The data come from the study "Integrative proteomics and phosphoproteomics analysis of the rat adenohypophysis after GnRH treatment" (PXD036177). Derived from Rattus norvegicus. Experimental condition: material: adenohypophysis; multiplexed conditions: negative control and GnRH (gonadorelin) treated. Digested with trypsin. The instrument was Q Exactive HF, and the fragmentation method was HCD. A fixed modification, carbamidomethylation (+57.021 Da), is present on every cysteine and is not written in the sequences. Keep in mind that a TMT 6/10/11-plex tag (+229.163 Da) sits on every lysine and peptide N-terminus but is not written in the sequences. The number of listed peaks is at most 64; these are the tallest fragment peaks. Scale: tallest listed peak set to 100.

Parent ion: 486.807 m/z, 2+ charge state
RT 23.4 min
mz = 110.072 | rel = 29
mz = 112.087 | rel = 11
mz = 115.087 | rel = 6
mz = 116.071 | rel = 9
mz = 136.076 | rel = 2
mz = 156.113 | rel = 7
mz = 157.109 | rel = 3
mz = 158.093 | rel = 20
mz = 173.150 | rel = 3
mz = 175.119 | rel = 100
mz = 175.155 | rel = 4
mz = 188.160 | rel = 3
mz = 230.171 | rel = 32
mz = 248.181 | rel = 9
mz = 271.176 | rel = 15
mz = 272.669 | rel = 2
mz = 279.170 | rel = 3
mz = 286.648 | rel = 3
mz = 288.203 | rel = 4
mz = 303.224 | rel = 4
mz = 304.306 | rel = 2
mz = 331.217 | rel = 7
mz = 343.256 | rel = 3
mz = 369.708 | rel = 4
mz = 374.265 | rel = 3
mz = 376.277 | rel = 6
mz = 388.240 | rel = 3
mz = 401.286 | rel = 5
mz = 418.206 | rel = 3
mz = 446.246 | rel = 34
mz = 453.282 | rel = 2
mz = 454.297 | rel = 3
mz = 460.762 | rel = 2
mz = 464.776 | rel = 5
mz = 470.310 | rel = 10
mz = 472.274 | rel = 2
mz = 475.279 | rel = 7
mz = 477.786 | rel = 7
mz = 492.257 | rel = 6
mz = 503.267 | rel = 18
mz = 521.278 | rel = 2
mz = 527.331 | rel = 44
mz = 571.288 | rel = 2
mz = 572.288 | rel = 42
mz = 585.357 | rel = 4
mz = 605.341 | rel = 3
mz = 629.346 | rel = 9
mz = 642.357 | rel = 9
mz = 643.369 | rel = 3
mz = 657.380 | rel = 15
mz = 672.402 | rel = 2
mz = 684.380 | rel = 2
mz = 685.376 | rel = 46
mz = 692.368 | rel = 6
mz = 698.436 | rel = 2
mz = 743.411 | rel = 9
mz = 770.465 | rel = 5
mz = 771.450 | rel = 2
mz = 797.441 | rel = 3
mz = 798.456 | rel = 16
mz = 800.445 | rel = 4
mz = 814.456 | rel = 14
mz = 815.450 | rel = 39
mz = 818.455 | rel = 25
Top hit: ASSPLLR - 0.95
Modifications: only the fixed ones
Calculated monoisotopic mass: 971.5967 Da
Matched intensity: 29%
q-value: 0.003
Taxon: Rattus norvegicus
Measured neutral mass: 971.599 Da
Ions assigned: 175.119 y1 | 288.203 y2 | 401.286 y3 | 672.402 y6 | 388.240 b2 | 475.279 b3 | 157.109 y1-H2O | 158.093 y1-NH3 | 271.176 y2-NH3 | 112.087 imm. R-NH3 | 230.171 intact tag